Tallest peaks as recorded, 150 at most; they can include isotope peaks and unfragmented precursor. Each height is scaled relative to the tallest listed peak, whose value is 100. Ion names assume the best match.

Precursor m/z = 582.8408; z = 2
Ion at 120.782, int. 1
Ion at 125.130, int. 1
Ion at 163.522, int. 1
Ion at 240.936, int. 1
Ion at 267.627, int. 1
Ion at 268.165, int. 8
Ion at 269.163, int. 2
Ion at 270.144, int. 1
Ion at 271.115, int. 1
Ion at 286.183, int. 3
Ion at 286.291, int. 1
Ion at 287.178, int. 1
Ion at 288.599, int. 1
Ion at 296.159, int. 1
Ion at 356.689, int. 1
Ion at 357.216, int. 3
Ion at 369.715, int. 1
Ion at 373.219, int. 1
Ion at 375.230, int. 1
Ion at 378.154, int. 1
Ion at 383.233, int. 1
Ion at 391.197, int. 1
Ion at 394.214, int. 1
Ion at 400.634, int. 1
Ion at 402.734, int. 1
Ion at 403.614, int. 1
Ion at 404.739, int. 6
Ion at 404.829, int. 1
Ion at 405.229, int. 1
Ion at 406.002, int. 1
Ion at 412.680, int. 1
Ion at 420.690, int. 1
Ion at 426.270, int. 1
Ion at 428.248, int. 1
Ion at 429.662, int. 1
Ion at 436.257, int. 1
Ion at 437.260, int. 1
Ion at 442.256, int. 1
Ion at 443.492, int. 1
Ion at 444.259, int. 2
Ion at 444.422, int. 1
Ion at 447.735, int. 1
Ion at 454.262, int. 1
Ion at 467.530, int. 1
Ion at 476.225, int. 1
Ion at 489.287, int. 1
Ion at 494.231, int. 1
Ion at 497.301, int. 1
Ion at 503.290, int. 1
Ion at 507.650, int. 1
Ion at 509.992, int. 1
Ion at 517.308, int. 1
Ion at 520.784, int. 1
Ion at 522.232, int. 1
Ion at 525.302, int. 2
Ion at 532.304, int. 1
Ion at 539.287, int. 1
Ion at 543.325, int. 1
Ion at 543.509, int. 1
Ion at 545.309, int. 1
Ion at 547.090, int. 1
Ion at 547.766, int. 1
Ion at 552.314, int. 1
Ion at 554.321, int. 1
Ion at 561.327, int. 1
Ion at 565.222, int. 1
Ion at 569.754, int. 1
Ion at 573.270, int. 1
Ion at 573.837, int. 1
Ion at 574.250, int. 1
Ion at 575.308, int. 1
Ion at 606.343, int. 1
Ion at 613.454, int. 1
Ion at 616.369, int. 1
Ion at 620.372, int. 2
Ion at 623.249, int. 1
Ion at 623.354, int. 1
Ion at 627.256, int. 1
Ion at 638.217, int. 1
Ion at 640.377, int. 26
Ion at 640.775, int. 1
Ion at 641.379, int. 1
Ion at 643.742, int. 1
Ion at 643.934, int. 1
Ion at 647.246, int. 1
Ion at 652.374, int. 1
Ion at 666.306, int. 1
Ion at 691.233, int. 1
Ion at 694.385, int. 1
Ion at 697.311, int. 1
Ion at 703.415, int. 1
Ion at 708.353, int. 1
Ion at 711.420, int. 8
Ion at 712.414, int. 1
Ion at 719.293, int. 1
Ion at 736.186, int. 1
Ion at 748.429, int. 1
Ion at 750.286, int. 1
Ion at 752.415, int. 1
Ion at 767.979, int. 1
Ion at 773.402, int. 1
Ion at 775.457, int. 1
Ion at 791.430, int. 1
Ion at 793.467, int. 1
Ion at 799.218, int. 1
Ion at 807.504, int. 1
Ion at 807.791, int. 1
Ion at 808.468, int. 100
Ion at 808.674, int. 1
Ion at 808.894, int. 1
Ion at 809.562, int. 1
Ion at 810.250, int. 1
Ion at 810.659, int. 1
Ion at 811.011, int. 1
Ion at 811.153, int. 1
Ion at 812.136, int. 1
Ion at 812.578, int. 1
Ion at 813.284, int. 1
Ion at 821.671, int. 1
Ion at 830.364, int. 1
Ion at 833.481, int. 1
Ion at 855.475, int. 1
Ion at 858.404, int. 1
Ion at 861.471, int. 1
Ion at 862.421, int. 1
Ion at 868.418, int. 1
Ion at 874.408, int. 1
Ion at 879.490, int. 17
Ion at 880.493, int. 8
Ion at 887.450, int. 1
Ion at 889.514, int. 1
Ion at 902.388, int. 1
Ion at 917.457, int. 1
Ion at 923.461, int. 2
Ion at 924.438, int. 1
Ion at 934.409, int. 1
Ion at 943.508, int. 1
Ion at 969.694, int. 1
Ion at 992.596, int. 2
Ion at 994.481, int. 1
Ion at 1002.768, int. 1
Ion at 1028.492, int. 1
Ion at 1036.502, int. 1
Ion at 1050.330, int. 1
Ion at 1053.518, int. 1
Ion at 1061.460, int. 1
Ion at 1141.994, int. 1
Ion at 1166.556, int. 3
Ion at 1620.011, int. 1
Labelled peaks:
b3-18 268.165
int APT 270.144
b4 357.216
y3 373.219
int TLAP 383.233
y8^2+ 404.739
a5 426.270
b5-18 436.257
y4 444.259
b5 454.262
b6 525.302
y5 543.325
prec-18^2+ 573.837
y6-17 623.354
y6 640.377
y6 iso1 641.379
y7-17 694.385
b8-18 703.415
y7 711.420
y8-17 791.430
y8 808.468
y9 879.490
y9 iso1 880.493
b10 889.514
y10 992.596
Candidate: ATLAPAPVAPTR (near certain)
Molecular formula: C52H89N15O15
Theoretical neutral mass: 1163.6663 Da
Precursor mass error: +0.7 ppm
Matched intensity: 75%
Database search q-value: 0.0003
Measured neutral mass: 1163.667 Da
Order taken from the database: A1-T2, T11-R12

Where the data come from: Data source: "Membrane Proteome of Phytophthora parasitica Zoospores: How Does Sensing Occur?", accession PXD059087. The sample was sourced from Phytophthora nicotianae. Sample details: material: zoospore cell body membrane fraction; time: zoospore stage; medium: V8 liquid medium, then 2% water agar for 7 days, zoospores released in water; extract: membrane-enriched (Mem-PER), SDS-PAGE gel band in-gel tryptic digest. The sample was digested using trypsin. Recorded on timsTOF Pro.